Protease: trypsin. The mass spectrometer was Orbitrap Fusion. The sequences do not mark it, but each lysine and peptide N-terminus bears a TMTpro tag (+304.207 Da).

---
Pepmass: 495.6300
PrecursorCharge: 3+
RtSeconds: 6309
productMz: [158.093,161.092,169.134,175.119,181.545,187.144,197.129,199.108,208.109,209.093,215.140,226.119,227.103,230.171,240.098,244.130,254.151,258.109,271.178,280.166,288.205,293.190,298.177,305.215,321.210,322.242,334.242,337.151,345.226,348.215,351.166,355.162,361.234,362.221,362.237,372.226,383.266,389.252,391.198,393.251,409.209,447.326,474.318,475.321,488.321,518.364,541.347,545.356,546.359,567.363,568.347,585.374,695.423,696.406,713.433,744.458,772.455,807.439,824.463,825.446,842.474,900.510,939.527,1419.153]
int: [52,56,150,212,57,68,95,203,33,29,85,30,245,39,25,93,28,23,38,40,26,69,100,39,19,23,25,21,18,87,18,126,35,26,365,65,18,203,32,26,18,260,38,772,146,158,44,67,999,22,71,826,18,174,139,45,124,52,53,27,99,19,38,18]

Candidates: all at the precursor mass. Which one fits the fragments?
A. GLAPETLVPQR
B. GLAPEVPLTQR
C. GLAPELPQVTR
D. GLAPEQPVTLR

D
Count the b and y ions that match: 8 for A, 8 for B, 8 for C and 14 for D.

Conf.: firm
Identified fragments:
546.359	b3
585.374	y5
475.321	b2
362.237	b1
447.326	a2
227.103	internal PE
175.119	y1
389.252	y3
199.108	internal PE-CO
696.406	y6-NH3
518.364	a3
169.134	internal PV-CO
488.321	y4
713.433	y6
355.162	internal PEQ
772.455	b5
298.177	internal PVT
842.474	y7
197.129	internal PV
348.215	y6-H2O²⁺
215.140	internal TL
568.347	y5-NH3
293.190	y5²⁺
187.144	internal TL-CO
372.226	y3-NH3
824.463	y7-H2O
158.093	y1-NH3
744.458	a5
280.166	internal PVT-H2O
305.215	whole tag
271.178	y2-NH3
939.527	y8
226.119	internal QP
209.093	internal PE-H2O
825.446	y7-NH3
288.205	y2
334.242	a1
240.098	internal EQ-H2O
258.109	internal EQ
567.363	y5-H2O
337.151	internal PEQ-H2O
900.510	b6
695.423	y6-H2O